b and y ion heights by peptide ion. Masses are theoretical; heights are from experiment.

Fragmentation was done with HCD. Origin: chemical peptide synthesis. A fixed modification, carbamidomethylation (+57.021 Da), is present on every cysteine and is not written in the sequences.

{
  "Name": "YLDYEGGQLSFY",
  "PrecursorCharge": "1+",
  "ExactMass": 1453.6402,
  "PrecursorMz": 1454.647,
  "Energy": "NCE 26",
  "peak_list": [[277.155,4,"b2"],[329.150,3,"y2"],[392.182,15,"b3"],[416.182,4,"y3"],[529.266,5,"y4"],[555.245,11,"b4"],[657.324,11,"y5"],[684.288,29,"b5"],[714.346,7,"y6"],[741.309,12,"b6"],[771.367,25,"y7"],[798.330,15,"b7"],[900.410,20,"y8"],[926.389,100,"b8"],[1039.473,99,"b9"],[1063.473,12,"y9"],[1126.505,43,"b10"],[1178.500,5,"y10"],[1273.573,27,"b11"]]
}

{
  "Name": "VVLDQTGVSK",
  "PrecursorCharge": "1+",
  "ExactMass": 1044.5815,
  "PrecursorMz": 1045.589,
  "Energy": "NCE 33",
  "peak_list": [[147.113,5,"y1"],[199.144,50,"b2"],[234.145,41,"y2"],[312.228,18,"b3"],[333.213,17,"y3"],[390.235,80,"y4"],[427.255,28,"b4"],[491.282,100,"y5"],[555.314,17,"b5"],[619.341,58,"y6"],[656.361,17,"b6"],[713.383,48,"b7"],[734.368,58,"y7"],[812.451,25,"b8"],[847.452,61,"y8"],[899.483,6,"b9"],[946.520,11,"y9"]]
}

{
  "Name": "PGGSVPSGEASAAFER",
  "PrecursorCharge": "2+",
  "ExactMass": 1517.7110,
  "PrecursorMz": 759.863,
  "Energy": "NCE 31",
  "peak_list": [[155.081,5,"b2"],[175.119,6,"y1"],[212.103,19,"b3"],[299.135,37,"b4"],[398.203,15,"b5"],[451.230,1,"y3"],[522.267,2,"y4"],[561.265,9,"y11²⁺"],[593.304,2,"y5"],[610.799,2,"y12²⁺"],[680.336,3,"y6"],[751.373,7,"y7"],[880.416,2,"y8"],[937.437,5,"y9"],[1024.469,7,"y10"],[1121.522,100,"y11"],[1220.591,3,"y12"],[1364.644,2,"y14"],[1421.666,3,"y15"]]
}

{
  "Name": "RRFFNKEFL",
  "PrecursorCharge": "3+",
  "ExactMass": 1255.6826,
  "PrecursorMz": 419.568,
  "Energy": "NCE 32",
  "peak_list": [[132.102,43,"y1"],[157.108,4,"b2²⁺"],[279.170,11,"y2"],[361.198,26,"b5²⁺"],[408.213,6,"y3"],[425.246,100,"b6²⁺"],[472.747,13,"y7²⁺"],[489.767,78,"b7²⁺"],[563.301,19,"b8²⁺"],[607.346,5,"b4"],[721.389,10,"b5"],[849.484,3,"b6"]]
}

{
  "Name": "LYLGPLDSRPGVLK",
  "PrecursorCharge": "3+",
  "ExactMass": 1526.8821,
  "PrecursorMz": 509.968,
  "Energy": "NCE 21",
  "peak_list": [[277.155,21,"b2"],[378.740,3,"y7²⁺"],[390.239,3,"b3"],[541.322,7,"y10²⁺"],[569.833,32,"y11²⁺"],[626.375,100,"y12²⁺"],[707.906,14,"y13²⁺"]]
}

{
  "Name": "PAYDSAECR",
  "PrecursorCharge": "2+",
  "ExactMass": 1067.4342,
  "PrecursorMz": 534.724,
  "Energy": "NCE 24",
  "peak_list": [[169.097,16,"b2"],[332.160,4,"b3"],[335.150,3,"y2"],[447.187,6,"b4"],[464.192,2,"y3"],[535.229,100,"y4"],[622.261,9,"y5"],[734.299,1,"b7"],[737.288,11,"y6"],[900.352,26,"y7"],[971.389,11,"y8"]]
}

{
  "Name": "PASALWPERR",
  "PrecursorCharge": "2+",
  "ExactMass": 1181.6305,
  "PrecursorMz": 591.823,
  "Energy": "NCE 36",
  "peak_list": [[169.097,41,"b2"],[175.119,100,"y1"],[256.129,40,"b3"],[327.166,57,"b4"],[331.220,43,"y2"],[372.201,8,"y5²⁺"],[428.743,2,"y6²⁺"],[440.250,34,"b5"],[464.262,7,"y7²⁺"],[507.778,19,"y8²⁺"],[543.296,13,"y9²⁺"],[557.315,49,"y4"],[626.330,16,"b6"],[723.382,2,"b7"],[743.395,25,"y5"],[852.425,3,"b8"],[856.479,12,"y6"],[927.516,6,"y7"],[1008.526,13,"b9"],[1014.548,17,"y8"],[1085.585,12,"y9"]]
}

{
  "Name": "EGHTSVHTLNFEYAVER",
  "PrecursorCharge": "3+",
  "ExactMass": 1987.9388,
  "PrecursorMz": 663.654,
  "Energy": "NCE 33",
  "peak_list": [[175.119,38,"y1"],[304.162,11,"y2"],[324.130,19,"b3"],[374.672,33,"b7²⁺"],[403.230,14,"y3"],[425.196,34,"b8²⁺"],[474.267,46,"y4"],[481.738,5,"b9²⁺"],[512.210,5,"b5"],[538.760,21,"b10²⁺"],[611.278,16,"b6"],[612.294,11,"b11²⁺"],[637.330,87,"y5"],[676.815,13,"b12²⁺"],[689.841,12,"y11²⁺"],[748.337,21,"b7"],[766.373,63,"y6"],[833.415,15,"y14²⁺"],[849.385,4,"b8"],[913.441,61,"y7"],[1027.484,100,"y8"],[1140.568,39,"y9"],[1241.616,26,"y10"]]
}

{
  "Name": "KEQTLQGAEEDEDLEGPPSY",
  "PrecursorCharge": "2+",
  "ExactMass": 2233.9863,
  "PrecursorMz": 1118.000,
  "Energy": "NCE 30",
  "peak_list": [[269.113,2,"y2"],[366.166,20,"y3"],[386.203,2,"b3"],[463.219,100,"y4"],[487.251,2,"b4"],[520.240,31,"y5"],[600.335,6,"b5"],[649.283,4,"y6"],[728.394,10,"b6"],[737.321,2,"b13²⁺"],[762.367,2,"y7"],[785.415,2,"b7"],[793.863,2,"b14²⁺"],[856.452,7,"b8"],[935.421,2,"b17²⁺"],[985.495,6,"b9"],[1114.537,3,"b10"],[1229.564,5,"b11"],[1473.634,3,"b13"],[1586.718,2,"b14"]]
}

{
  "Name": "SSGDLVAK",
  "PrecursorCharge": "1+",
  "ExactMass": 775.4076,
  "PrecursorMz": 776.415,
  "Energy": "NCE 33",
  "peak_list": [[147.113,20,"y1"],[175.071,16,"b2"],[218.150,54,"y2"],[232.093,6,"b3"],[317.218,53,"y3"],[347.120,100,"b4"],[430.302,27,"y4"],[460.204,90,"b5"],[545.329,5,"y5"],[559.272,34,"b6"],[602.351,10,"y6"],[630.309,9,"b7"],[689.383,3,"y7"]]
}

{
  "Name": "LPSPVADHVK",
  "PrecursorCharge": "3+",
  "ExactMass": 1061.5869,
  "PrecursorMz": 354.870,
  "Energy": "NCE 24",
  "peak_list": [[147.113,5,"y1"],[192.124,2,"y3²⁺"],[211.144,8,"b2"],[246.181,4,"y2"],[285.156,3,"y5²⁺"],[298.176,2,"b3"],[334.690,3,"y6²⁺"],[383.216,100,"y7²⁺"],[395.229,7,"b4"],[409.214,1,"b8²⁺"],[426.732,36,"y8²⁺"],[475.259,57,"y9²⁺"],[494.297,3,"b5"],[498.267,9,"y4"],[569.304,35,"y5"],[668.373,15,"y6"],[765.425,50,"y7"],[852.457,12,"y8"]]
}

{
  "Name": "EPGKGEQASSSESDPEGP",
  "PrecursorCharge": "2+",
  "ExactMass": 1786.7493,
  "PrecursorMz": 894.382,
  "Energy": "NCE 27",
  "peak_list": [[116.071,12,"y1"],[173.092,30,"y2"],[227.103,27,"b2"],[284.124,24,"b3"],[302.135,7,"y3"],[399.187,100,"y4"],[514.214,11,"y5"],[598.283,3,"b6"],[601.246,5,"y6"],[695.292,3,"b14²⁺"],[726.342,5,"b7"],[730.289,3,"y7"],[743.818,4,"b15²⁺"],[797.379,6,"b8"],[808.340,6,"b16²⁺"],[817.321,7,"y8"],[829.861,5,"y17²⁺"],[836.850,15,"b17²⁺"],[884.411,6,"b9"],[904.353,6,"y9"],[971.443,4,"b10"],[991.385,7,"y10"],[1062.422,4,"y11"],[1187.517,5,"b12"],[1274.550,4,"b13"],[1389.576,34,"b14"]]
}

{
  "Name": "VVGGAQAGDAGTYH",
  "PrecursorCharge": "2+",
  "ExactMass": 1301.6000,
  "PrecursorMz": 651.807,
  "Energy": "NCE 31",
  "peak_list": [[156.077,43,"y1"],[199.144,79,"b2"],[256.166,17,"b3"],[313.187,12,"b4"],[319.140,27,"y2"],[384.224,14,"b5"],[420.188,10,"y3"],[460.199,11,"y9²⁺"],[477.209,28,"y4"],[495.717,4,"y10²⁺"],[512.283,8,"b6"],[524.228,2,"y11²⁺"],[548.246,50,"y5"],[552.739,11,"y12²⁺"],[583.320,7,"b7"],[602.273,17,"y13²⁺"],[663.273,14,"y6"],[720.295,83,"y7"],[755.368,1,"b9"],[791.332,83,"y8"],[919.390,18,"y9"],[990.428,11,"y10"],[1047.449,14,"y11"],[1104.470,100,"y12"],[1203.539,4,"y13"]]
}